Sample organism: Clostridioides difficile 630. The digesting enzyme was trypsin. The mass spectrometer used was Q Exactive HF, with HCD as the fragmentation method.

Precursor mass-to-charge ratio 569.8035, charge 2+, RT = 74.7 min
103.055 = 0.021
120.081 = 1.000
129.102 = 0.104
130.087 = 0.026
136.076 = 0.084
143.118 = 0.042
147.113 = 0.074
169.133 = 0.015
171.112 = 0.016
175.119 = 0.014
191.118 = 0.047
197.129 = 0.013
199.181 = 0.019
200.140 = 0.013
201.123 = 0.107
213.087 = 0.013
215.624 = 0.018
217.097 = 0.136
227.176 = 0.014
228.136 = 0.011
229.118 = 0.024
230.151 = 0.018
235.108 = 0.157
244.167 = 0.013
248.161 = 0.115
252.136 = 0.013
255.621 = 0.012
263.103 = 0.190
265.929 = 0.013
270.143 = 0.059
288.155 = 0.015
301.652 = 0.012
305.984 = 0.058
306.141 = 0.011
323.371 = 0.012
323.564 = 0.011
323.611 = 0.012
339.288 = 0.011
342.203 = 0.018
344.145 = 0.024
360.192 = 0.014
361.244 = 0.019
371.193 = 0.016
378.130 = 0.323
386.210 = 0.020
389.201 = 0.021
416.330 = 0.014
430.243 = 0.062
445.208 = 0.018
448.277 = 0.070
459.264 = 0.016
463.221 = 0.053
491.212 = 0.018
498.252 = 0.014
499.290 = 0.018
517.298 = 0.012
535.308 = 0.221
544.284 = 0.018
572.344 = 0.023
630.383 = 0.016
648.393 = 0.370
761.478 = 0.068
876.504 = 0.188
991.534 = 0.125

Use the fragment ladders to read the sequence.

Precursor neutral mass is 1137.592 Da (m/z 569.8035, charge state 2+).

Beginning at water plus a proton (19.018), read the y ions from the C-terminus:
y1 147.113: +128.095 = K
y2 248.161: +101.048 = T
y3 361.244: +113.083 = L/I
y4 448.277: +87.033 = S
y5 535.308: +87.031 = S
y6 648.393: +113.085 = L/I
y7 761.478: +113.085 = L/I
y8 876.504: +115.026 = D
y9 991.534: +115.030 = D
Delta (MH+ - last y): 147.07 = F

The b series is read from the N-terminus and starts from a proton (1.007):
b2 263.103: +262.096 = a mass that would fit D + F, or M + M
b3 378.130: +115.027 = D
b4 491.212: +113.082 = L/I

The matched sequence, FDDIISSLTK, has a theoretical mass of 1137.592 Da. Telling L from I takes more than these masses.

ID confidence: 99%
Peak labels: imm. F = 120.081, y1-H2O+ = 129.102, y1-NH3+ = 130.087, y1+ = 147.113, int(II-CO) = 199.181, int(IS) = 201.123, int(II) = 227.176, int(DI) = 229.118, y2-H2O+ = 230.151, a2+ = 235.108, y2+ = 248.161, b2+ = 263.103, int(ISS-H2O) = 270.143, int(ISS) = 288.155, int(DII) = 342.203, int(DDI) = 344.145, y3+ = 361.244, b3+ = 378.130, int(SSLT) = 389.201, y8-NH3++ = 430.243, y4+ = 448.277, a4+ = 463.221, b4+ = 491.212, y5-H2O+ = 517.298, y5+ = 535.308, y6-H2O+ = 630.383, y6+ = 648.393, y7+ = 761.478, y8+ = 876.504, y9+ = 991.534